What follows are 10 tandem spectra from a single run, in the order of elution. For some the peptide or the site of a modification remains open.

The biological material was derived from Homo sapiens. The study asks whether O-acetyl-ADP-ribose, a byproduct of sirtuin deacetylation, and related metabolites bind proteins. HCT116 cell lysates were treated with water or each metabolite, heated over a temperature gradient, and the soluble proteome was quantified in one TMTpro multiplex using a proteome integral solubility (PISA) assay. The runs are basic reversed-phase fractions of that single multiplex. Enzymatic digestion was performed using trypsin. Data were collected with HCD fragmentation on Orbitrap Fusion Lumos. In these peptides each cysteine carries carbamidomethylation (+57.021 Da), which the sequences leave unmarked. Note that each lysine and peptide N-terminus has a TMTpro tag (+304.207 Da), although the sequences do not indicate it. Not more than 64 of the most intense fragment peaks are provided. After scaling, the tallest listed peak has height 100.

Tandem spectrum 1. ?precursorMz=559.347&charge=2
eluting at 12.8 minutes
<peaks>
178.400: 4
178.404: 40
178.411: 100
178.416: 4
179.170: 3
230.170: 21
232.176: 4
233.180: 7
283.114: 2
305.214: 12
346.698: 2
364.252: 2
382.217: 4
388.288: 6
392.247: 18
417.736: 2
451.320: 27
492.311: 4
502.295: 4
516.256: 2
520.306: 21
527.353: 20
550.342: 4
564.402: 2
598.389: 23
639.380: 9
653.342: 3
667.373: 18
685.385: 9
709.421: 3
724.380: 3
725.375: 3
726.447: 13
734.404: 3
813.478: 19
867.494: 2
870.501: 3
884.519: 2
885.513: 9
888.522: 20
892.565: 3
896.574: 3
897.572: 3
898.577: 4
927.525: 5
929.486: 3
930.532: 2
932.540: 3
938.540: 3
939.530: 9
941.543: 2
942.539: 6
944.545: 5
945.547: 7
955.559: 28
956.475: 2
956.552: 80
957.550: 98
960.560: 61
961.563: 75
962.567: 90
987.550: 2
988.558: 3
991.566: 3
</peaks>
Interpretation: no peptide assigned

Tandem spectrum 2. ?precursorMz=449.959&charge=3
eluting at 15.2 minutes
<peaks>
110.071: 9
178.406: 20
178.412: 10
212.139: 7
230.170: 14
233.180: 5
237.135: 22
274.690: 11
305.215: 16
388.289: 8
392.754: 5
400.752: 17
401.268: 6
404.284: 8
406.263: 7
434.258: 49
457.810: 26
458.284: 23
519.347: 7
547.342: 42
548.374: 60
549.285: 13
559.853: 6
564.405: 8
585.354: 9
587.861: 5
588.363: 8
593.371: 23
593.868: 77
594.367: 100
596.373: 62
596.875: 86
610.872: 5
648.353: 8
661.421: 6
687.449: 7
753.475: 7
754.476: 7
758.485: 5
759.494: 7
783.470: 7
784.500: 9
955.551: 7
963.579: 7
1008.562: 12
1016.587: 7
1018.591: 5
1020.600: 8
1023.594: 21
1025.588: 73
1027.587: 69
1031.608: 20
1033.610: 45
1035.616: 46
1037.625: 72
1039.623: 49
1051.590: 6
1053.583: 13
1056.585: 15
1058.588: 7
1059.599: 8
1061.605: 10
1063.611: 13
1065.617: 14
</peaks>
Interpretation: no confident match

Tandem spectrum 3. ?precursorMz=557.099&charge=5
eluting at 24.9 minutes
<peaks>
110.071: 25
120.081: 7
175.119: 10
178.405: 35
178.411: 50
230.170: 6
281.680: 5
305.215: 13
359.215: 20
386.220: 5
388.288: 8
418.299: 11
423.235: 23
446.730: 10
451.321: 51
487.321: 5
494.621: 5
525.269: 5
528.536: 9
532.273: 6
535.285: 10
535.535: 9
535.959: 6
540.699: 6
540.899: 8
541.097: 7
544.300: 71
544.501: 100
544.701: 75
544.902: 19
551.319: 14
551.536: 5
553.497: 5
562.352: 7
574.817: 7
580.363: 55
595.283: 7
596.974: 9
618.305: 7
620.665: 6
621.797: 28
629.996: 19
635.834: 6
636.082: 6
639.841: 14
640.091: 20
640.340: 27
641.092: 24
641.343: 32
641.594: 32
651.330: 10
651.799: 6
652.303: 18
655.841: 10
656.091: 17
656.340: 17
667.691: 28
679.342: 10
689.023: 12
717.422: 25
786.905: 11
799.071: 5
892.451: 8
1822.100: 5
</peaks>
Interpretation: none found

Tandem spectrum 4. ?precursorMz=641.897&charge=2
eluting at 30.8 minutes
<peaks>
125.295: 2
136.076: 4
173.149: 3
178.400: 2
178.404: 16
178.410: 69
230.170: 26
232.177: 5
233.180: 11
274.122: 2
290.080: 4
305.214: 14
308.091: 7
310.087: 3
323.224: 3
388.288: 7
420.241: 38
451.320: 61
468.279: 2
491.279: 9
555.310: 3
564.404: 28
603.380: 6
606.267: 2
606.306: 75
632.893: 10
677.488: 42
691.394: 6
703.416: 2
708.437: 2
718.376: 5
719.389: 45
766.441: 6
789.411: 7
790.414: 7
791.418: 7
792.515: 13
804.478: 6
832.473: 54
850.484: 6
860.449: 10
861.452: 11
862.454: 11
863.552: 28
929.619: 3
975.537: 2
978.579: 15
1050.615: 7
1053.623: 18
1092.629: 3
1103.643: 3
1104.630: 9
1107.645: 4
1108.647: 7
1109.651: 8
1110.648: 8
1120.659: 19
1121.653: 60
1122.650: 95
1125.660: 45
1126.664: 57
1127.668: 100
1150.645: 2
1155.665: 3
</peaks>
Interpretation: none found

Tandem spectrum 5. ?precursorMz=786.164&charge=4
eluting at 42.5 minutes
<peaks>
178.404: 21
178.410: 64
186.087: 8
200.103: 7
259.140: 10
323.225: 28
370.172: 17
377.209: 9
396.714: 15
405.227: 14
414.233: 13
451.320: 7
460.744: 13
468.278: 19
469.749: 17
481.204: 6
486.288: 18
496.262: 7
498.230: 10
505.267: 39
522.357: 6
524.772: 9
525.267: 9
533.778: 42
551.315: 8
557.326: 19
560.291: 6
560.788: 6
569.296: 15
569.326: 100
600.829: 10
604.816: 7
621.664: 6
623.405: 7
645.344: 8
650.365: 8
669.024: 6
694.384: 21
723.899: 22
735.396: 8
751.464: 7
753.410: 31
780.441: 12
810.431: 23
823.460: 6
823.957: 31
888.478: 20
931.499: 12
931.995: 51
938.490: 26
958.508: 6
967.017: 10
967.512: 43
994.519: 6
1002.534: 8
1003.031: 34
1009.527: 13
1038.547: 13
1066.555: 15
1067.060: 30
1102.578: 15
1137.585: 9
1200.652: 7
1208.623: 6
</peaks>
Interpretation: unassigned

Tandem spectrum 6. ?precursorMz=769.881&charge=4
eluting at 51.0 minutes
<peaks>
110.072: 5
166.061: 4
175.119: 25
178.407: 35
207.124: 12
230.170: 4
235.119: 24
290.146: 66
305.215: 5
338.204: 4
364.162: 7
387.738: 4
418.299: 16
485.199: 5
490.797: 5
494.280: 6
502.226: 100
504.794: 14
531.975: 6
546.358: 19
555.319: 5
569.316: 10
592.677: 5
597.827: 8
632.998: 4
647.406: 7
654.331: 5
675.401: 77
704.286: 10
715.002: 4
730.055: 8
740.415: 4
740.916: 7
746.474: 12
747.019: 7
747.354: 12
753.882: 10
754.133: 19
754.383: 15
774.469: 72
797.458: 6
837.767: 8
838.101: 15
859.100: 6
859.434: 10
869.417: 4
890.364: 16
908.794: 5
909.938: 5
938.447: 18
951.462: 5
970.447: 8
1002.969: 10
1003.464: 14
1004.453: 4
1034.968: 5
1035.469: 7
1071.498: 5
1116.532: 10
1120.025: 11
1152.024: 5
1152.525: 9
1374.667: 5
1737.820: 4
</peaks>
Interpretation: no confident match

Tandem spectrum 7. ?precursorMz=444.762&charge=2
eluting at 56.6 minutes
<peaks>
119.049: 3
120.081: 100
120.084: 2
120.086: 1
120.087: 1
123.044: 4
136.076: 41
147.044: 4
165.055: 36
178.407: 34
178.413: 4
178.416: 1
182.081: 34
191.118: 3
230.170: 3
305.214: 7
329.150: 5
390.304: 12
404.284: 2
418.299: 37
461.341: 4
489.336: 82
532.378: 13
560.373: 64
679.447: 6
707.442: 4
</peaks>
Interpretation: unidentified

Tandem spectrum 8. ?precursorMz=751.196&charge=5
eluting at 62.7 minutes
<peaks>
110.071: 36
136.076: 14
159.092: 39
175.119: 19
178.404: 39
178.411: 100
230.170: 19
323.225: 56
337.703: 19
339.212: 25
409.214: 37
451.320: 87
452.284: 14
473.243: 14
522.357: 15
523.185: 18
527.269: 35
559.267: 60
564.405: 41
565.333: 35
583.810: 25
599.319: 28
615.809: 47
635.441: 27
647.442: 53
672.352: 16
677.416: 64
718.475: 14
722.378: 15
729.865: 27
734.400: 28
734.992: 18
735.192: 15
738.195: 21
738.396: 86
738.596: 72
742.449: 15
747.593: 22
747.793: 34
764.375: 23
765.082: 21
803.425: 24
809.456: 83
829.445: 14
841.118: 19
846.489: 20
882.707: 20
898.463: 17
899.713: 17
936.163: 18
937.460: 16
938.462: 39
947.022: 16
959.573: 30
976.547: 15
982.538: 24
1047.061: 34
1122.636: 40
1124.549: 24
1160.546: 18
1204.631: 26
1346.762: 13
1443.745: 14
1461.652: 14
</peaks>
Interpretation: no confident match

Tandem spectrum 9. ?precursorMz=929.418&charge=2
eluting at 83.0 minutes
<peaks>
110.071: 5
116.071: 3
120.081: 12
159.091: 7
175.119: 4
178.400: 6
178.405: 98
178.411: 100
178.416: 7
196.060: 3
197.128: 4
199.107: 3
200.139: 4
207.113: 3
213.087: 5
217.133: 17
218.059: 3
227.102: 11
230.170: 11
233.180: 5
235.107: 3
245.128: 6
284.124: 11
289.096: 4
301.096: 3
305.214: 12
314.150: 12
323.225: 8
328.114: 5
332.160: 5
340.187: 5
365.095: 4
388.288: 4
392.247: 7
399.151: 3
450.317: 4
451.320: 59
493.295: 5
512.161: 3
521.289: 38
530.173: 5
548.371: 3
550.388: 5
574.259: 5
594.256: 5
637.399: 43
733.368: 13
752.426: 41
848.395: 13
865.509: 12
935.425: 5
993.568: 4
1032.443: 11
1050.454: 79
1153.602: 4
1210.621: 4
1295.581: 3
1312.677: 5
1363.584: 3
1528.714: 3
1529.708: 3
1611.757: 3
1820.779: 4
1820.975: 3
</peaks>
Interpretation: no reliable match
Some peaks fit a peptide that may have been co-isolated: SEPDDSDPFSFDGPEIM[Oxidation]GCTGCQIDWK (4+, m/z 929.42): 451.320 y1, 521.289 b2, 637.399 y2, 733.368 b4, 752.426 y3, 848.395 b5, 865.509 y4, 935.425 b6, 993.568 y5, 1050.454 b7, 1153.602 y6, 1210.621 y7, 1528.714 y10

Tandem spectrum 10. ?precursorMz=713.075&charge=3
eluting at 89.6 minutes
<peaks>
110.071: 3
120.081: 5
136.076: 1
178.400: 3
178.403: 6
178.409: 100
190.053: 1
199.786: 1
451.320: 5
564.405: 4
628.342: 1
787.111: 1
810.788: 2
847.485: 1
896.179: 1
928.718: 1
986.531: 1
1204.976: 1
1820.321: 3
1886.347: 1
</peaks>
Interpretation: none found